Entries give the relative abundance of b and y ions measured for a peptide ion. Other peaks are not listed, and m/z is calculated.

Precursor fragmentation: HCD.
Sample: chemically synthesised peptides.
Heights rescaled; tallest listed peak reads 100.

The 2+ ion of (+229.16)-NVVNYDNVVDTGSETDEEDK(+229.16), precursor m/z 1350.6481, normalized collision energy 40
344.213|97(b1) 376.276|98(y1) 443.282|100(b2)
491.303|25(y2) 542.350|62(b3) 620.345|17(y3)
656.393|52(b4) 749.388|50(y4) 819.456|16(b5)
864.415|13(y5) 934.483|51(b6) 965.462|16(y6)
1048.526|37(b7) 1147.594|30(b8) 1181.537|9(y8)
1238.559|17(y9) 1246.663|10(b9) 1339.606|31(y10)
1361.690|18(b10) 1454.633|14(y11) 1553.702|15(y12)

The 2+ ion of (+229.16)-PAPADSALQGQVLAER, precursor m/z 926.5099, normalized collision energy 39
175.119|58(y1) 304.162|6(y2) 327.223|10(b1)
375.199|10(y3) 398.260|100(b2) 488.283|8(y4)
495.313|2(b3) 566.350|5(b4) 587.351|5(y5)
681.377|29(b5) 715.410|2(y6) 768.409|7(b6)
772.431|8(y7) 839.446|19(b7) 900.490|5(y8)
952.530|12(b8) 1013.574|4(y9) 1080.589|6(b9)
1084.611|4(y10) 1137.610|3(b10) 1171.643|38(y11)
1265.669|4(b11) 1286.670|3(y12) 1357.707|2(y13)
1364.737|1(b12) 1454.760|15(y14) 1525.797|3(y15)

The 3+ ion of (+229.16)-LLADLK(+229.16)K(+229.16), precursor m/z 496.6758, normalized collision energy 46
343.254|100(b1) 367.270|4(y2++) 376.276|58(y1)
423.812|38(y3++) 456.338|36(b2) 481.326|4(y4++)
516.845|9(y5++) 527.375|18(b3) 573.387|24(y6++)
642.402|70(b4) 755.486|9(b5) 1032.682|4(y5)

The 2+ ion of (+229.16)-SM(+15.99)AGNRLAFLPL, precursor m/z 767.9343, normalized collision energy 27
229.155|64(y2) 317.202|4(b1) 342.239|7(y3)
431.724|3(b6++) 464.238|2(b2) 488.266|2(b7++)
523.784|3(b8++) 535.275|1(b3) 597.319|16(b9++)
653.861|100(b10++) 702.387|10(b11++) 1071.631|1(y10)
1193.630|2(b9) 1218.666|1(y11) 1306.714|11(b10)

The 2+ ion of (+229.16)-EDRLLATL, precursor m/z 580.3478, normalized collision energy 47
132.102|40(y1) 233.150|60(y2) 359.213|50(b1)
372.216|28(b4++) 428.758|30(b5++) 464.277|15(b6++)
474.240|100(b2) 514.801|8(b7++) 630.341|10(b3)
686.456|38(y6) 743.425|8(b4) 801.483|28(y7)
856.509|8(b5)

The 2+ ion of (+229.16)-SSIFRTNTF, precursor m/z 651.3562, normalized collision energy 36
166.086|15(y1) 267.134|23(y2) 317.202|24(b1)
404.234|36(b2) 410.748|36(b5++) 461.271|8(b6++)
482.225|1(y4) 517.318|100(b3) 518.293|26(b7++)
568.817|27(b8++) 638.326|12(y5) 664.387|63(b4)
785.394|15(y6) 820.488|2(b5) 898.478|13(y7)
921.536|3(b6) 985.510|29(y8) 1035.578|1(b7)

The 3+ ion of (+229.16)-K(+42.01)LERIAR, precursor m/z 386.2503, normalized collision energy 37
175.119|72(y1) 200.642|12(b1++) 246.156|44(y2)
258.174|18(y4++) 322.696|3(y5++) 359.240|45(y3)
379.238|14(y6++) 399.755|26(b4++) 400.276|100(b1)
456.297|10(b5++) 513.360|29(b2) 642.402|15(b3)
757.468|4(y6) 798.503|2(b4)

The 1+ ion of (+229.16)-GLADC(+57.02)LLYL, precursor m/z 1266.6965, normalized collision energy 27
287.192|2(b1) 400.276|9(b2) 471.313|12(b3)
586.340|53(b4) 746.370|24(b5) 859.455|55(b6)
972.539|100(b7) 1135.602|67(b8)

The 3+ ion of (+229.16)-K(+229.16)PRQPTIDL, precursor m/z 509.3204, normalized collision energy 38
132.102|75(y1) 247.129|69(y2) 294.218|39(b1++)
420.795|31(b3++) 484.824|17(b4++) 583.874|100(b6++)
587.428|15(b1) 640.416|17(b7++) 697.930|53(b8++)
939.526|20(y8)

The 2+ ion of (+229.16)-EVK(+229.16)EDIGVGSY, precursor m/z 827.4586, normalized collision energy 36
182.081|6(y1) 269.113|4(y2) 359.213|9(b1)
458.281|4(b2) 530.308|100(b5++) 586.850|11(b6++)
615.361|52(b7++) 664.895|17(b8++) 693.406|17(b9++)
736.922|7(b10++) 815.539|2(b3) 944.582|2(b4)
1059.609|11(b5) 1172.693|4(b6) 1196.636|2(y9)
1229.714|6(b7) 1295.704|2(y10) 1328.783|1(b8)

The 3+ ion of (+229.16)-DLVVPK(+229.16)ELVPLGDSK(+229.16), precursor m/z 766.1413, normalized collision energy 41
345.197|50(b1) 376.276|14(y1) 423.250|4(y6++)
458.281|58(b2) 463.308|76(y2) 555.868|17(b6++)
557.350|94(b3) 578.335|8(y3) 620.389|100(b7++)
635.356|33(y4) 656.418|68(b4) 676.931|66(b8++)
726.466|27(b9++) 748.440|13(y5) 753.471|1(b5)
772.477|2(y10++) 821.003|19(y11++) 845.493|98(y6)
870.537|4(y12++) 917.558|3(b13++) 920.071|1(y13++)
944.561|10(y7) 976.613|1(y14++) 1057.646|5(y8)
1110.729|1(b6) 1186.688|3(y9) 1239.771|5(b7)
1352.855|3(b8) 1451.924|2(b9) 1640.999|2(y11)

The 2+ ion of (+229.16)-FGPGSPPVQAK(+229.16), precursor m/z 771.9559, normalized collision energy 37
376.276|38(y1) 377.239|50(b1) 386.250|4(y5++)
434.260|47(b2) 434.776|28(y6++) 447.313|36(y2)
531.313|4(b3) 555.329|1(y9++) 575.371|34(y3)
588.334|23(b4) 674.440|8(y4) 675.366|62(b5)
771.493|33(y5) 868.545|100(y6) 955.577|9(y7)
968.540|9(b8) 1012.599|5(y8) 1096.599|9(b9)
1109.652|14(y9) 1166.673|17(y10)

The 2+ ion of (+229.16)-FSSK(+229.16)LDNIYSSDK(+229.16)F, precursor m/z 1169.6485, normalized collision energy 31
377.239|10(b1) 464.271|5(b2) 523.344|100(y2)
638.371|7(y3) 725.403|11(y4) 812.435|21(y5)
894.501|4(y11++) 908.480|15(b12++) 938.017|8(y12++)
975.498|20(y6) 981.533|15(y13++) 1021.645|13(b5)
1087.109|38(b13++) 1088.583|5(y7) 1136.672|66(b6)
1202.625|49(y8) 1250.714|12(b7) 1317.652|7(y9)
1363.799|14(b8) 1430.736|8(y10) 1526.862|10(b9)
1613.894|6(b10) 1815.953|19(b12)